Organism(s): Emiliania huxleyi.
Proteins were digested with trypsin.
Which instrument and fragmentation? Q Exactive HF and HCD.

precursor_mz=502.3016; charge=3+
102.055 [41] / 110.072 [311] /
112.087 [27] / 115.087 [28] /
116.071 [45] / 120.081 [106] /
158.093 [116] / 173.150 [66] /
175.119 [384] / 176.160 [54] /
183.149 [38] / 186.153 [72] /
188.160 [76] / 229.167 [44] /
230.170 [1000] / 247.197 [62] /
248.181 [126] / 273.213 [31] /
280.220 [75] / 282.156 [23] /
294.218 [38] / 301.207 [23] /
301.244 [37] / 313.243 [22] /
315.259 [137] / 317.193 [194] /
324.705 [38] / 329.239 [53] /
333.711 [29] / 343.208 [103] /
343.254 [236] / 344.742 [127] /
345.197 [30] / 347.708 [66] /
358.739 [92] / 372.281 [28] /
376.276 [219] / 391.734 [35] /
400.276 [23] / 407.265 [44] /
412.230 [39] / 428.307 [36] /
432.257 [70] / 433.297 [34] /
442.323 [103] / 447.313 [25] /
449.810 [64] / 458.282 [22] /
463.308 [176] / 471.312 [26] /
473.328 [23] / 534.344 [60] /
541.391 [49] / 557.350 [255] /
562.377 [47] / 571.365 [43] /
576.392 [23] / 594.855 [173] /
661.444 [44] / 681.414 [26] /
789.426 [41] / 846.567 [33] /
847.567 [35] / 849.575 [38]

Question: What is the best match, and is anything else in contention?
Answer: [TMT6plex]-K[TMT6plex]EPLFDAAR (95%)

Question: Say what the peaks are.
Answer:
175.119: y_1
317.193: y_3
789.426: y_7
294.218: b_1²⁺
358.739: b_2²⁺
407.265: b_3²⁺
594.855: b_6²⁺
158.093: y_1-NH3
102.055: imm. E
112.087: imm. R-NH3
120.081: imm. F
230.170: tag ion

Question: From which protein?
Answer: Chloroplast beta-keto acyl reductase (EHUX00137_LOCUS32204, R1CF93), residues 116 to 124 (not unique: other genes encoding it, 2).

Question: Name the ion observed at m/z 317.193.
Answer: That peak, m/z 317.193, is y_3: the last 3 residues (AAR), charge 1+.

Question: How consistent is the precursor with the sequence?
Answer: The calculated m/z equals 502.3011; accordingly, the error equals +1.0 ppm.